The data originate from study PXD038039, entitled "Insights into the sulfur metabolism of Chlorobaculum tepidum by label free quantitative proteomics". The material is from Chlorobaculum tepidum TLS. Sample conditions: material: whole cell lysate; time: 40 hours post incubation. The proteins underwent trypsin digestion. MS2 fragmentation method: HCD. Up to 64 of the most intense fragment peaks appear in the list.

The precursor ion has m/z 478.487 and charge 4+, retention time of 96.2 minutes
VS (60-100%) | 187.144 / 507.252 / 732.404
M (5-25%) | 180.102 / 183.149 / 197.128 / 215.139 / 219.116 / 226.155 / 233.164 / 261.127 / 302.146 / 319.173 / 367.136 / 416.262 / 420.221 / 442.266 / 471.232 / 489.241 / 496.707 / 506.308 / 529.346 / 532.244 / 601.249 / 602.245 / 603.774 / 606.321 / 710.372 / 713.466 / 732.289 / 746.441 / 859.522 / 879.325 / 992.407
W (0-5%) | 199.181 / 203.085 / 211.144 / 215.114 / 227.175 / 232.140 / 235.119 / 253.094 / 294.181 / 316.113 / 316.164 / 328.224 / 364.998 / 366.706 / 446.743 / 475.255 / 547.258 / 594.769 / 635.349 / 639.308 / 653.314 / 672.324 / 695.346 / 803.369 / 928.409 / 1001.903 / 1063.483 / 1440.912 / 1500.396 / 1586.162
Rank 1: TLLM[Oxidation]MPHHDNVVSTSGR [more likely than not]; alternatively TLLMM[Oxidation]PHHDNVVSTSGR [less likely]
From protein: Large ribosomal subunit protein uL4 (rplD, Q8KAH3)
Protein's organism: Chlorobaculum tepidum
Peaks accounted for, taking the likeliest candidate:
a2: 187.144
b2-H2O: 197.128
internal-LL-CO: 199.181
y2-NH3: 215.114
b2: 215.139
internal-LL: 227.175
y2: 232.140
internal-PH: 235.119
internal-HD: 253.094
internal-LM[Oxidation]: 261.127
y3-NH3: 302.146
y3: 319.173
b3: 328.224
internal-HDN: 367.136
y4: 420.221
b4: 475.255
b8++: 489.241
y5: 507.252
b10-H2O++: 594.769
internal-PHHDN: 601.249
b10++: 603.774
y6: 606.321
b11++: 653.314